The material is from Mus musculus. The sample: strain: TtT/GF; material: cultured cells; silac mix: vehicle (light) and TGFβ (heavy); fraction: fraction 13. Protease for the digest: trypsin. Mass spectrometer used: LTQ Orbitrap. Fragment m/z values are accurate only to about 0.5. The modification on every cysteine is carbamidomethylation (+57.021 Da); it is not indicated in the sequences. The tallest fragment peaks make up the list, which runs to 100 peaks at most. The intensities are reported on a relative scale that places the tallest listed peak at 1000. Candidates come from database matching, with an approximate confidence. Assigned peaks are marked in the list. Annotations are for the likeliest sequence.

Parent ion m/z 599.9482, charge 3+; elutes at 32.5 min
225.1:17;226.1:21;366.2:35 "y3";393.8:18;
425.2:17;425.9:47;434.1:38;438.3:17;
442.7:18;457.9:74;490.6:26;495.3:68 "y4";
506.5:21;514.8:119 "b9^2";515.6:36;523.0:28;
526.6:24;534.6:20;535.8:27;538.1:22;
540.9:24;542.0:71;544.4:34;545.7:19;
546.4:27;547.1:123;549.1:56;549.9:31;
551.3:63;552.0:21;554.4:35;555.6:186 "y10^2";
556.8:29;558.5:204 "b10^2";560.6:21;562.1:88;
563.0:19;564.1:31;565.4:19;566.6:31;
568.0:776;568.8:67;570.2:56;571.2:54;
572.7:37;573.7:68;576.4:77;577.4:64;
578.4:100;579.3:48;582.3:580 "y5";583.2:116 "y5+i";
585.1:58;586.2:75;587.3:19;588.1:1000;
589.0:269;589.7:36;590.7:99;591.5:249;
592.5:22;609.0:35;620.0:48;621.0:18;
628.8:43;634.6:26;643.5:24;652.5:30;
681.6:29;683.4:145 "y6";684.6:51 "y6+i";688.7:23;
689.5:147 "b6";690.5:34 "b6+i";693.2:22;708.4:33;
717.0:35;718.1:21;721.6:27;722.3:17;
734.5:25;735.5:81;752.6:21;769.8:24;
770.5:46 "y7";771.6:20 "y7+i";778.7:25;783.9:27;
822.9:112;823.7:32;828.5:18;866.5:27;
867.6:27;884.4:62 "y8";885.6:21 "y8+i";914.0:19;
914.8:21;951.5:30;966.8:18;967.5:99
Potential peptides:
  SHLGM[+15.9949]FPQNSTSEANR[+6.0201] - 0.99
Modifications: oxidation on M5 and a heavy SILAC label on R16
Elemental formula: C67[13C]6H114N24O27S
Theoretical neutral mass: 1796.8207 Da
Precursor mass error: +1.1 ppm
Explained intensity: 25%
From protein: Peptidyl-tRNA hydrolase 2, mitochondrial (Ptrh2, Q8R2Y8)
Protein positions: 35-50
Observed mass: 1796.823 Da
Stretches of unproven order: S1-F6, P7-Q8, A14-R16